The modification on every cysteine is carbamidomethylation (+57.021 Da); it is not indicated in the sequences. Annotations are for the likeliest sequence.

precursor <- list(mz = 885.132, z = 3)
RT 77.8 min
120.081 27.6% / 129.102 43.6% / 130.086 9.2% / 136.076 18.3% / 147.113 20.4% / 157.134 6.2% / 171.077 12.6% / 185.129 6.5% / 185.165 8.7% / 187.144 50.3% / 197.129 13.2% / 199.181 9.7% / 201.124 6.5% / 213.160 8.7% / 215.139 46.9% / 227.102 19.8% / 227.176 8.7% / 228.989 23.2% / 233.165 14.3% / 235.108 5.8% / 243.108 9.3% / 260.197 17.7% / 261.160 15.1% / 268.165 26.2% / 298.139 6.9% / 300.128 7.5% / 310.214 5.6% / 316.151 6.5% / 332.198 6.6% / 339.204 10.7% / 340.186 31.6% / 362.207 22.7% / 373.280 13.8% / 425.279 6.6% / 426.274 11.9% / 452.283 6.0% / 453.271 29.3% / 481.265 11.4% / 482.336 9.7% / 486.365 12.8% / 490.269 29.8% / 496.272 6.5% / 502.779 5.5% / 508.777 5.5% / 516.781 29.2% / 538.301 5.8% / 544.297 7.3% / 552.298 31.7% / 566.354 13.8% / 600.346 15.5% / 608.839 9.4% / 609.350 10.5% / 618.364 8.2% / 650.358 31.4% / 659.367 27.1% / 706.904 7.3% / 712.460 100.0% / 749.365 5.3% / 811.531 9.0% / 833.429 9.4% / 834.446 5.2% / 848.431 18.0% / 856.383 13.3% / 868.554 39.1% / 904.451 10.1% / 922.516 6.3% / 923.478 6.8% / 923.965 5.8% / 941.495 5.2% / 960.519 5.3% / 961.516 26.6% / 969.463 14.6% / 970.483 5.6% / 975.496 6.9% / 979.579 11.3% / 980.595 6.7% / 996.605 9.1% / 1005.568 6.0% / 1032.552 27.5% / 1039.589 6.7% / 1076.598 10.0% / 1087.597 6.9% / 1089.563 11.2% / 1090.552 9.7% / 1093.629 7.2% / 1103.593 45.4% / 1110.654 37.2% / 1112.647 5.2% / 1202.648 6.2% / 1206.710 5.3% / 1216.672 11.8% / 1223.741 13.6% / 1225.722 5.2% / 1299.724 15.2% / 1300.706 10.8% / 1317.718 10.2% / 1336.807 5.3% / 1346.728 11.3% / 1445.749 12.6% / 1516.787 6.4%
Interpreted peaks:
  120.081 Imm-F
  129.102 y1-18
  130.086 y1-17
  136.076 Imm-Y
  147.113 y1
  187.144 a2
  197.129 b2-18
  215.139 b2
  362.207 b3
  426.274 y4-64
  490.269 y4
  618.364 y5
  960.519 y8
  1089.563 y9
  1202.648 y10
Match: TLFLAYVTDLADQIENEVKPM[Oxidation]VK (prob. 0.99)
Theoretical neutral mass: 2652.3721 Da; Share of listed intensity explained: 22%; Cleavages seen: 8 of 22; Precursor neutral mass: 2652.374 Da; Order not fixed by the main ion series: T1-L2, L4-Q13, N16-V18, P20-V22
Probably mixed in: KPVM[Oxidation]NYVLAALTLLNQGVPEIIIK, 3+, precursor 885.18. Ions: y2 260.197, y3 373.280, y4 486.365, y6 712.460, b6 749.365, y7 811.531, b7 848.431, y8 868.554, b8 961.516, y9 996.605, b9 1032.552, b10 1103.593, y10 1110.654, b11 1216.672, y11 1223.741, b12 1317.718

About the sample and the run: Proteolytic enzyme: trypsin. Fragmentation was carried out by HCD, with Orbitrap Exploris 480 as the instrument.